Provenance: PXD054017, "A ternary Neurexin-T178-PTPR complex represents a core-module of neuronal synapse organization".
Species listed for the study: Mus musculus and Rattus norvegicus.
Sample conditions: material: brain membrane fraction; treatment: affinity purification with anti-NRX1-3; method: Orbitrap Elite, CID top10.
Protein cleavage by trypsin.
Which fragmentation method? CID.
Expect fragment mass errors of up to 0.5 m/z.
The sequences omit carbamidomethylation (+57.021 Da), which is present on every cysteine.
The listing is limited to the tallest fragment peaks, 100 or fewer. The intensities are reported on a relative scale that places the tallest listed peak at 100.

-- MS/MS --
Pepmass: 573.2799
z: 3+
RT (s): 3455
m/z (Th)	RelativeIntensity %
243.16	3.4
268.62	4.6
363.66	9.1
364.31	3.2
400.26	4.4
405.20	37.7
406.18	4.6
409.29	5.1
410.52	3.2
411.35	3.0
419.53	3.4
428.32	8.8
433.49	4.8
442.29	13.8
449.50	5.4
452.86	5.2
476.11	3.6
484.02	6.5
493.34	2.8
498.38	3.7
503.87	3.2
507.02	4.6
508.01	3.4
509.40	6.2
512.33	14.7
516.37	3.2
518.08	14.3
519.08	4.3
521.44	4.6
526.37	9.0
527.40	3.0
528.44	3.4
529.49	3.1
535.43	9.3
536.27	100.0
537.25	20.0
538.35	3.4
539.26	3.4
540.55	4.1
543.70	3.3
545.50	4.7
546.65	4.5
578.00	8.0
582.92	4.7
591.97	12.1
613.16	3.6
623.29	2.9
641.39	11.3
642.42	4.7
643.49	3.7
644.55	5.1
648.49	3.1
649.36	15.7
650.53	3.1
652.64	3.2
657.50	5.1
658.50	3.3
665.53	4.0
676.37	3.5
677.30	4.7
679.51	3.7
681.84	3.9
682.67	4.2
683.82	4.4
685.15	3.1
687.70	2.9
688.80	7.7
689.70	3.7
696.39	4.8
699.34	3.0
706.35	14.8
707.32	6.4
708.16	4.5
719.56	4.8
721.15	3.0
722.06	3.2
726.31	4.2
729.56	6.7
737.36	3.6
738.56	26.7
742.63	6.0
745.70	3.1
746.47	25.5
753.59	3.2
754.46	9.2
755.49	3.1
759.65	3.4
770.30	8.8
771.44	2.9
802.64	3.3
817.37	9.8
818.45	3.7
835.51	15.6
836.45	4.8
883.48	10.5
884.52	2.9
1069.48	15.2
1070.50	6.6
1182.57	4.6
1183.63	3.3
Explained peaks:
405.20	y3
536.27	y4
649.36	y5
706.35	y6
835.51	y7
539.26	y9^2
738.56	y12^2
243.16	b2
641.39	b5
754.46	b6
883.48	b7
442.29	b7^2
1069.48	b9
535.43	b9^2
1182.57	b10
591.97	b10^2
817.37	y7-H2O
623.29	b5-H2O
737.36	b6-NH3
526.37	b9-H2O^2
406.18	y3+i
537.25	y4+i
642.42	b5+i
650.53	y5+i
707.32	y6+i
755.49	b6+i
818.45	y7-H2O+i
836.45	y7+i
884.52	b7+i
1070.50	b9+i
1183.63	b10+i
Possible peptides:
#1 LEFHNIET(+27.99)GIMTER	0.90
Modifications: formylation on T8 | Elemental formula: C74H116N20O25S | Calculated mass: 1716.8141 Da | Explained intensity: 53% | Cleavages seen: 8 of 13 | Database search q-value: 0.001